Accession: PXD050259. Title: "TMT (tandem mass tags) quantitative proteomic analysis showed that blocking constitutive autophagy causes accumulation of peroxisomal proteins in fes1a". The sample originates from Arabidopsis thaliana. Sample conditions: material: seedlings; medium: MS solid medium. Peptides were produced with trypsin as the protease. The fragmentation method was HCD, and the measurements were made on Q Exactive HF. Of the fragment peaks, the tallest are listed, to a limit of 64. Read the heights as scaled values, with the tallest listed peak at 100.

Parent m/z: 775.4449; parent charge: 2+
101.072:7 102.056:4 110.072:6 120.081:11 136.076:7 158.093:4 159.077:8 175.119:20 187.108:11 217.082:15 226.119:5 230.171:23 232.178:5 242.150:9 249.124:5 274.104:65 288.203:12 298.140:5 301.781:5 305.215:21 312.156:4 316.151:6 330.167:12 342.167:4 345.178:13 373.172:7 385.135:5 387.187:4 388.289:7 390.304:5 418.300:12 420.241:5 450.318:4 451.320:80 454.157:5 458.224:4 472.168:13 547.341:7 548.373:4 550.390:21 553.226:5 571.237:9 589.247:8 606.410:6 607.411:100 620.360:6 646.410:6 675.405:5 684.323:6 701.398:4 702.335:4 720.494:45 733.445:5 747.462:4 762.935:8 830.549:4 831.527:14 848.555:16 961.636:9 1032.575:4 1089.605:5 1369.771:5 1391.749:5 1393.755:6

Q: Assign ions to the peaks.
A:
101.072  imm. Q
102.056  imm. E
159.077  b2
187.108  internal VS
217.082  internal SE
242.150  internal LQ
274.104  b3
298.140  internal VSE-18
305.215  tag ion
312.156  internal SEL-18
316.151  internal VSE
330.167  internal SEL
345.178  a4
373.172  b4
451.320  y1
458.224  internal SELQ
550.390  y2
571.237  b6-18
589.247  b6
607.411  y3
684.323  b7-18
702.335  b7
720.494  y4
831.527  y5-17
848.555  y5
961.636  y6

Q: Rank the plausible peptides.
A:
#1 TGDVSELQIGVK[+304.2071] (99%)